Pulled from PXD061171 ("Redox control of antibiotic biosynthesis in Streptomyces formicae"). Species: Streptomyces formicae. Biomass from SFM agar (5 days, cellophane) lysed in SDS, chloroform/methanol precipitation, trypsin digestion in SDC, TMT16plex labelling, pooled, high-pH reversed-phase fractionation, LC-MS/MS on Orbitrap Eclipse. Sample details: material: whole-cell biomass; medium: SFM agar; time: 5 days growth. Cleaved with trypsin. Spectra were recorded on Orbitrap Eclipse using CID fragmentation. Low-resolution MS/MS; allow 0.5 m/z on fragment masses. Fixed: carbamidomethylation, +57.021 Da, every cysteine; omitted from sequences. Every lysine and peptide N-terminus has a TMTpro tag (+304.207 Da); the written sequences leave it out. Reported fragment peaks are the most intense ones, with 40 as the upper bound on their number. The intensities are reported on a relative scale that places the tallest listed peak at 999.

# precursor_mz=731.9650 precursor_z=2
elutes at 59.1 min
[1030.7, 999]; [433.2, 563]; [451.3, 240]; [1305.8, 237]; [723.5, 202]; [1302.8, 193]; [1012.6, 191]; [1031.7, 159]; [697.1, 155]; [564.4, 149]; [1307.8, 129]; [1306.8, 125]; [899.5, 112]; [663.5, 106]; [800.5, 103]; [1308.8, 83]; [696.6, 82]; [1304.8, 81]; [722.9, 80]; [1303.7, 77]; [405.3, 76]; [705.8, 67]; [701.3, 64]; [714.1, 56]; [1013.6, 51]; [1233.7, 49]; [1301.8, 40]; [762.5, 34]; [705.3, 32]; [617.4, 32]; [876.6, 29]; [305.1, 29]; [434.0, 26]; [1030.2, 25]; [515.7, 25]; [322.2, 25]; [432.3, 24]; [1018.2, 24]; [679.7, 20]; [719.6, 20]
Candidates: {"QPGNVVIK": "99%"}
PTMs: only the fixed ones | Formula: C54[13C]14H117N13[15N]4O17 | Mass error: -0.7 ppm | Protein match: Cytochrome c oxidase subunit 1 (KY5_2140c, A0A291Q6I3) | Location: 27-34 | Taxon: Streptomyces formicae | Order taken from the database: P2-G3
Peak annotations:
- y7, 1030.7
- b1, 433.2
- y1, 451.3
- b7, 1012.6
- y7+i, 1031.7
- y2, 564.4
- b6, 899.5
- y3, 663.5
- b5, 800.5
- parent-H2O²⁺, 722.9
- a1, 405.3
- b4, 701.3
- y4, 762.5
- y5, 876.6
- y7²⁺, 515.7